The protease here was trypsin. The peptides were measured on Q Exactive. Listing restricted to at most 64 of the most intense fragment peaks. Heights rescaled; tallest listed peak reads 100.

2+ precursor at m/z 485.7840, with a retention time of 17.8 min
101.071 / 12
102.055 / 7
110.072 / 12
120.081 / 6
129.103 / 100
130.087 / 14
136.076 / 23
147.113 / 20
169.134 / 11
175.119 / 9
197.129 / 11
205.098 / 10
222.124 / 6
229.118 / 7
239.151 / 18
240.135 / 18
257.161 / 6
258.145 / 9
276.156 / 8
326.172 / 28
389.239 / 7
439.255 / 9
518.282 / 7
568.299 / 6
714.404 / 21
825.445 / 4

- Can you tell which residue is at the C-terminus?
  The residue is lysine (K).

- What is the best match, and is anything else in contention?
  KQPVEIEK
Match probability: 99%

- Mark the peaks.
  Q immonium (101.071) | E immonium (102.055) | y(1)-H2O (129.103) | y(1)-NH3 (130.087) | y(1) (147.113) | b(2)-H2O (239.151) | b(2)-NH3 (240.135) | b(2) (257.161) | y(2)-H2O (258.145) | y(2) (276.156) | internal PVE (326.172) | y(3) (389.239) | internal PVEI (439.255) | y(4) (518.282) | internal PVEIE (568.299) | y(6) (714.404)

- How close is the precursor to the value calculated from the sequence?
  The error is +4.1 ppm relative to the theoretical m/z of 485.7820.

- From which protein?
  Haptoglobin (LOC100067869, F6XWM5), residues 188 to 195.